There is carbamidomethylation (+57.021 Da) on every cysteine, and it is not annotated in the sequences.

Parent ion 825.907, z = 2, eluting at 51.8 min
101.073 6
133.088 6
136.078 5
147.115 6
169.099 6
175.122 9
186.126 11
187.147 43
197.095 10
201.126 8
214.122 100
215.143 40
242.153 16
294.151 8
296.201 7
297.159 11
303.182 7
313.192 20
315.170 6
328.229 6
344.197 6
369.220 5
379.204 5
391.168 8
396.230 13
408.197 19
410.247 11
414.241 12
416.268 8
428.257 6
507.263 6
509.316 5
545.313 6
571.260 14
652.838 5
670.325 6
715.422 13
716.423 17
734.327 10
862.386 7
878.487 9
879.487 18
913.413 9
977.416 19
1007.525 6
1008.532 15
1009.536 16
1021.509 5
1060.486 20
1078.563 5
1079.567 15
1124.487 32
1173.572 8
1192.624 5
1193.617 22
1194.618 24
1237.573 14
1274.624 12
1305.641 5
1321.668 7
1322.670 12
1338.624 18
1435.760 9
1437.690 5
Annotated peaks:
- 147.115: y1 +K
- 294.151: y2 +M[+15.9949]
- 408.197: y3 +N
- 571.260: y4 +Y
- 734.327: y5 +Y
- 862.386: y6 +Q
- 977.416: y7 +D
- 1124.487: y8 +F
- 1237.573: y9 +L
- 1338.624: y10 +T
- 1437.690: y11 +V
- 214.122: b2 +VN
- 313.192: b3 +V
- 414.241: b4 +T
- 344.197: y3-CH4SO
- 391.168: y3-NH3
- 507.263: y4-CH4SO
- 670.325: y5-CH4SO
- 913.413: y7-CH4SO
- 1060.486: y8-CH4SO
- 1173.572: y9-CH4SO
- 1274.624: y10-CH4SO
- 197.095: b2-NH3
- 396.230: b4-H2O
- 509.316: b5-H2O
- 186.126: a2
- 201.126: internal-VT
- 297.159: internal-NVT-H2O
- 315.170: internal-NVT
- 428.257: internal-NVTL
- 101.073: Imm-Q
- 136.078: Imm-Y
Suggested sequence: VNVTLFDQYYNM[+15.9949]K 99%
Modifications: oxidation on M12
Formula: C75H111N17O23S
Explained intensity: 53%
Bond coverage: 11 of 12
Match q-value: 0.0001
Source protein: Peptidase T (pepT, A0AAW9K0S3)
Organism: Carnobacterium maltaromaticum
Measured neutral mass: 1649.799 Da
Residues the ladder does not order: V1-N2
Apparently also in the isolation window: TILQNAEYGLEIQR, charge 2, m/z 824.45; its peaks: y1 175.122, b2 215.143, y2 303.182, b3 328.229, y3 416.268, y4 545.313, y6 715.422, y7 878.487, y8 1007.525, y9 1078.563

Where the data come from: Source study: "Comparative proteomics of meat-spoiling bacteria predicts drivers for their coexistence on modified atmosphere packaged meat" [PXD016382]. Sample details: material: bacterial cells; medium: meat simulation medium; time: exponential growth phase. Protein digestion was performed with trypsin. Fragmentation was carried out by HCD, with Q Exactive HF-X as the instrument.